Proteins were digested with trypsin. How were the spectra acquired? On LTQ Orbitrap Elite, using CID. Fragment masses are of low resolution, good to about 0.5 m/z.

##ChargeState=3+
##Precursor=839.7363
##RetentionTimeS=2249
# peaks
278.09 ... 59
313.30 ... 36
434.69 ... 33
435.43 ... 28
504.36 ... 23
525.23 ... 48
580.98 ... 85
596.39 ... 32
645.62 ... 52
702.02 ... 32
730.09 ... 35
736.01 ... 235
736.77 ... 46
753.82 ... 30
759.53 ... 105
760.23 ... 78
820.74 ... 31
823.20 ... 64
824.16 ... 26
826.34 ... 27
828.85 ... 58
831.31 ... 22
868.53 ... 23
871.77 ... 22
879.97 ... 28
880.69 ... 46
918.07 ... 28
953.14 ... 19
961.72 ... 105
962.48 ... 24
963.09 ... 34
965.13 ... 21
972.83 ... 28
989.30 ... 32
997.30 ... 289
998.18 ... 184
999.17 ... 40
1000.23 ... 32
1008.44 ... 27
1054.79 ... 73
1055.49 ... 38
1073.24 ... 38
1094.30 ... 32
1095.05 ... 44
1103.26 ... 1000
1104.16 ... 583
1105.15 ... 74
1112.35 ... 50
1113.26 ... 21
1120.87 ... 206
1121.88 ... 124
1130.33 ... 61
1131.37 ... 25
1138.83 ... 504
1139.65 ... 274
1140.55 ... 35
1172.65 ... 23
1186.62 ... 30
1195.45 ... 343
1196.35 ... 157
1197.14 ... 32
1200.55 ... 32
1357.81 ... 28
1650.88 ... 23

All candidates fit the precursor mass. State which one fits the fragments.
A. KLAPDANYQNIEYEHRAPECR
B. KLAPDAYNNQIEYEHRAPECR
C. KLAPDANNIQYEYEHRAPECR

B, namely KLAPDAYNNQIEYEHRAPECR. For the b and y ions, the match counts are 19 for A, 21 for B and 18 for C.

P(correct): 99%
Annotated peaks:
- y18++, 1103.26
- y19++, 1138.83
- y20++, 1195.45
- y8 or y16++, 997.30
- y18+++, 736.01
- b19++, 1120.87
- b7 or y19+++, 759.53
- y15++, 961.72
- y9++ or y14-H2O+++, 580.98
- y2, 278.09
- b5, 525.23
- b3, 313.30
- y7++, 434.69
- b6, 596.39
- y11++, 702.02
- b12, 1357.81
- y14++, 879.97
- y4, 504.36
- y7, 868.53